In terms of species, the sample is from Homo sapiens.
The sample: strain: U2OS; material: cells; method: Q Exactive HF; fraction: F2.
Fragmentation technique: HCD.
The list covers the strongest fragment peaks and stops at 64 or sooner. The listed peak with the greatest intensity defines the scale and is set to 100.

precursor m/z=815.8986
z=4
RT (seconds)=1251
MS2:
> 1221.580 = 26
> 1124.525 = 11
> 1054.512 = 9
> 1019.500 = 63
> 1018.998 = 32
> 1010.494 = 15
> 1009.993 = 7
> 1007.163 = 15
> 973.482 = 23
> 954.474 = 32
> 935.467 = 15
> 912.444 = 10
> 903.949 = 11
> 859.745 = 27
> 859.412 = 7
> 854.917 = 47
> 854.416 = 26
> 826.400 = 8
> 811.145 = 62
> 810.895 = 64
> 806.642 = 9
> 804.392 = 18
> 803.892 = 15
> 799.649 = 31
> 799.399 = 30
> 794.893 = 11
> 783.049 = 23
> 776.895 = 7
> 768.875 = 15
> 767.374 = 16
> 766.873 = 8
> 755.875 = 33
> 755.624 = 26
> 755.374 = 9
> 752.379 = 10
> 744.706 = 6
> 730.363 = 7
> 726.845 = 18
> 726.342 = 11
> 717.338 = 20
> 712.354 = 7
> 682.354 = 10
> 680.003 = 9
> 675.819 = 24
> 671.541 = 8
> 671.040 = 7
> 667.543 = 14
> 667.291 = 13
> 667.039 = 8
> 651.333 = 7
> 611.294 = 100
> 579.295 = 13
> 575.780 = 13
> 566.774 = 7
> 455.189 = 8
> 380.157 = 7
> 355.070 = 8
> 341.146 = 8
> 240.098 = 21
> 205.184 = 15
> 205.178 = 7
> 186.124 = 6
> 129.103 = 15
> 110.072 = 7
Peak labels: immonium H 110.072 | y1-H2O 129.103 | y12-CH4SO^2+ 579.295 | y12^2+ 611.294 | y6 651.333 | y13^2+ 675.819 | y7 752.379 | b14-NH3^2+ 768.875 | y16-H2O^2+ 794.893 | y16^2+ 803.892 | y16^2+ iso1 804.392 | y17^2+ 854.416 | b16-NH3^2+ 854.917 | y25^3+ 859.412 | y18^2+ 903.949 | y19^2+ 954.474 | y20-H2O^2+ 1009.993 | y20-H2O^2+ iso1 1010.494 | y20^2+ 1018.998 | y20^2+ iso1 1019.500 | y21^2+ 1054.512 | y11 1124.525 | y12 1221.580
Interpretation: VDDKVKTETHAETVTAGKEPPGAM(+15.99)TSTTSQK
ID confidence: 90%
Modifications: oxidation on M24
Calculated mass: 3259.5878 Da
Matched intensity: 45%
Bonds covered: 12 of 30
Organism: Homo sapiens